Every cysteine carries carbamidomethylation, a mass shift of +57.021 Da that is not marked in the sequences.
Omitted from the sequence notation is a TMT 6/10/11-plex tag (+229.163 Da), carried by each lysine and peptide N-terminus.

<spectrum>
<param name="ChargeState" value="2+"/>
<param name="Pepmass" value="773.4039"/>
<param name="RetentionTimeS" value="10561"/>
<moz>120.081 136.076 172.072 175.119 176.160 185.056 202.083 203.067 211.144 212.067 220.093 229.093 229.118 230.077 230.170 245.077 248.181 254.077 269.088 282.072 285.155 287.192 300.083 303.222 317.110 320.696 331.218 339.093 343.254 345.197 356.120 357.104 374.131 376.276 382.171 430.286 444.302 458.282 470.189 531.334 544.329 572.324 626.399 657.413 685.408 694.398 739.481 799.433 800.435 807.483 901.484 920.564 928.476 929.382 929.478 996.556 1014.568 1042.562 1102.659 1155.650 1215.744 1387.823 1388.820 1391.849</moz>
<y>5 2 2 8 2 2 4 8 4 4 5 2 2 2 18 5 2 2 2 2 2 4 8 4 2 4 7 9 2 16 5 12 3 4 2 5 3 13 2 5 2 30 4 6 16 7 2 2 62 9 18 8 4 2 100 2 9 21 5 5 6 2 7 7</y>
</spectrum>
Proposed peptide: DINLDEILGNNS 99%
Mods: only the fixed ones
Molecular formula: C62[13C]4H109N16[15N]O25
Calculated mass: 1544.7885 Da
Mass error: +3.1 ppm
Matched intensity: 67%
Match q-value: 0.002
Protein match: Mastermind-like protein 2 (MAML2, Q8IZL2)
Protein positions: 1145-1156
Taxon: Homo sapiens
Stretches of unproven order: G9-N10, N11-S12
Peak identities:
220.093: y2 +NS
345.197: b1 +D
458.282: b2 +I
572.324: b3 +N
685.408: b4 +L
800.435: b5 +D
929.478: b6 +E
1042.562: b7 +I
1155.650: b8 +L
202.083: y2-H2O
203.067: y2-NH3
317.110: y3-NH3
374.131: y4-NH3
430.286: a2
544.329: a3
657.413: a4
901.484: a6
1014.568: a7
172.072: internal-GN
229.093: internal-NN
229.118: internal-LD
245.077: internal-DE
285.155: internal-LGN
230.170: cleaved tag

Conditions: The biological material was derived from Homo sapiens. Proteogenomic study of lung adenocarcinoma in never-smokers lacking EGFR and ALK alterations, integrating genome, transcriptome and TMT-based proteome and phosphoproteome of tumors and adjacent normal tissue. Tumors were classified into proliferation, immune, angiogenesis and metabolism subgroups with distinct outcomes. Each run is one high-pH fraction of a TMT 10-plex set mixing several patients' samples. The protein sample was treated with trypsin for digestion. Mass spectrometer Q Exactive, fragmentation HCD.